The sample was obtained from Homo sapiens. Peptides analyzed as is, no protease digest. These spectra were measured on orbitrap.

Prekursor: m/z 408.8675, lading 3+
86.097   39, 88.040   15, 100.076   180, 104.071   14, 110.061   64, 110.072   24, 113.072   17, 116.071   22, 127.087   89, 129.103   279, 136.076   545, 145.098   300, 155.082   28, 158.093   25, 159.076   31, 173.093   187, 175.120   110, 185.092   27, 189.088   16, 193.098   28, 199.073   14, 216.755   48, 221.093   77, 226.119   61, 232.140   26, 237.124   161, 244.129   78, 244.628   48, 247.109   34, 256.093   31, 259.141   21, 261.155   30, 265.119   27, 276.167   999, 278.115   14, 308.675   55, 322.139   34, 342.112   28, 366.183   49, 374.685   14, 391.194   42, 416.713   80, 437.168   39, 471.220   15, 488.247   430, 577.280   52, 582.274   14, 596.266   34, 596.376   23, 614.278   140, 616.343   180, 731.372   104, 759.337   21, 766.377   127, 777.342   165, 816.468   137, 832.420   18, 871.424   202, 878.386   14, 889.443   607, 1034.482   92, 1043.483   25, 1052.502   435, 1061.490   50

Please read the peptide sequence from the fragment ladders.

The precursor, m/z 408.8675 with charge state 3+, has neutral mass 1223.581 Da.

y series (read from the C-terminus; start 19.018, water plus a proton):
y1 175.120: +156.102 = R
y2 276.167: +101.047 = T
y3 391.194: +115.027 = D
y4 488.247: +97.053 = P
y5 616.343: +128.096 = K
y6 731.372: +115.029 = D
y7 832.420: +101.048 = T
y8 889.443: +57.023 = G
y9 1052.502: +163.059 = Y
Delta mass, final y ion to intact peptide (MH+): 172.09 = perhaps A + T (order unknown)

The steps fix [172.09 Da]YGTDKPDTR, where a mass stands for residues that they leave open.

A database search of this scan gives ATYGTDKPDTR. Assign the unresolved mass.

AT weighs 172.085, for the gap of 172.09.
Total: 1223.578 Da calculated, 1223.581 Da from the precursor.

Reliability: 99%
Fragment annotation: 175.120 y1 +R; 276.167 y2 +T; 391.194 y3 +D; 488.247 y4 +P; 244.628 y4(2+); 616.343 y5 +K; 308.675 y5(2+); 731.372 y6 +D; 832.420 y7 +T; 416.713 y7(2+); 889.443 y8 +G; 1052.502 y9 +Y; 577.280 y10(2+) +T; 173.093 b2 +AT; 158.093 y1-NH3; 259.141 y2-NH3; 471.220 y4-NH3; 871.424 y8-H2O; 155.082 b2-H2O; 145.098 a2; 159.076 internal GT; 193.098 internal YG-CO; 221.093 internal YG; 237.124 internal TY-CO; 244.129 internal DK; 247.109 internal TY-H2O; 265.119 internal TY; 322.139 internal TYG; 437.168 internal YGTD; 88.040 imm D; 136.076 imm Y